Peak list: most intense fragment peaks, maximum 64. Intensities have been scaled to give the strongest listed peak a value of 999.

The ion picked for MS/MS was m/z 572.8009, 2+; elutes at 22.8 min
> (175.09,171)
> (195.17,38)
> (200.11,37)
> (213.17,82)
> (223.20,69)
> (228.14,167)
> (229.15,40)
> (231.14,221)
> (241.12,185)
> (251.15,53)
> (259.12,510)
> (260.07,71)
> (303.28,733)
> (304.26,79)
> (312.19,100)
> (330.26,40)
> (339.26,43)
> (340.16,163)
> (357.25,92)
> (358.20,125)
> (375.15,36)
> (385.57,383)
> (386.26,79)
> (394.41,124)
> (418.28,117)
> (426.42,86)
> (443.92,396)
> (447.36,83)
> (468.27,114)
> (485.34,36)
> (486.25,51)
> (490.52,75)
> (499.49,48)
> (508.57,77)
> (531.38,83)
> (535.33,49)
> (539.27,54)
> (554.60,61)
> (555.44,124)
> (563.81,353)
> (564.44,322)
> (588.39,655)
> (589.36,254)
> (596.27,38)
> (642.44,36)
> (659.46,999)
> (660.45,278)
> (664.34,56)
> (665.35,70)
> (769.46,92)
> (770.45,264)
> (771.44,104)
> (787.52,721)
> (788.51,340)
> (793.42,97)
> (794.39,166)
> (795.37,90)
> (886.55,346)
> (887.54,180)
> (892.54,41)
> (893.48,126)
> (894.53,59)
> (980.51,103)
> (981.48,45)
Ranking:
1. EEVQAGLDKR 99%
Mods: none; Monoisotopic mass: 1143.5884 Da; Error: -1.0 ppm; Backbone bonds with an ion: 9 of 9; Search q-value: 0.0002; Precursor neutral mass: 1143.587 Da; Order not shown by the fragments: none
Peak annotations: y1 at 175.09, a2 at 231.14, b2-H2O at 241.12, b2 at 259.12, y2 at 303.28, b3-H2O at 340.16, b3 at 358.20, y7 2+ at 394.41, y3 at 418.28, y8 2+ at 443.92, b4-H2O at 468.27, b4 at 486.25, y9 2+ at 508.57, y4 at 531.38, b5-H2O at 539.27, precursor-H2O 2+ at 563.81, y5 at 588.39, y5 isotope at 589.36, b6-H2O at 596.27, y6-NH3 at 642.44, y6 at 659.46, y6 isotope at 660.45, y7-H2O at 769.46, y7-NH3 at 770.45, y7-NH3 isotope at 771.44, y7 at 787.52, y7 isotope at 788.51, y8 at 886.55, y8 isotope at 887.54

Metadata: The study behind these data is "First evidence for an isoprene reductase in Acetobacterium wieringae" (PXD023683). The proteins were cleaved with trypsin. The instrument in this experiment was Orbitrap Fusion Lumos; ions were fragmented by HCD. Fragment masses are of low resolution, good to about 0.5 m/z.